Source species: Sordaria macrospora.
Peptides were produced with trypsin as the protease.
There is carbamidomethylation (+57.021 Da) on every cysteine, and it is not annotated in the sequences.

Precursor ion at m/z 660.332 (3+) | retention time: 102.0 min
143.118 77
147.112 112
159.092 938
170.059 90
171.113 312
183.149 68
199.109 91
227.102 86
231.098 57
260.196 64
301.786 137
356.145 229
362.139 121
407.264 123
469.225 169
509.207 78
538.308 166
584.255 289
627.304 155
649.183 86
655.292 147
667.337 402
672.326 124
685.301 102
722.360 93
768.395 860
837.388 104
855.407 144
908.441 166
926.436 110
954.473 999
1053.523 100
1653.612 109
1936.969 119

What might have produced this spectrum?
1. VATPEELDAVWTEMFIK	0.99

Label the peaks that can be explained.
147.112 -> y1 | 260.196 -> y2 | 407.264 -> y3 | 538.308 -> y4 | 667.337 -> y5 | 768.395 -> y6 | 954.473 -> y7 | 1053.523 -> y8 | 171.113 -> b2 | 627.304 -> b6 | 855.407 -> b8 | 926.436 -> b9 | 469.225 -> y7-NH3++ | 722.360 -> b7-H2O | 837.388 -> b8-H2O | 908.441 -> b9-H2O | 143.118 -> a2 | 199.109 -> int TP | 227.102 -> int PE | 231.098 -> int TE | 356.145 -> int PEE | 362.139 -> int TEM | 509.207 -> int TEMF | 584.255 -> int PEELD | 655.292 -> int PEELDA | 159.092 -> imm(W)

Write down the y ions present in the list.
y1, y2, y3, y4, y5, y6, y7 and y8.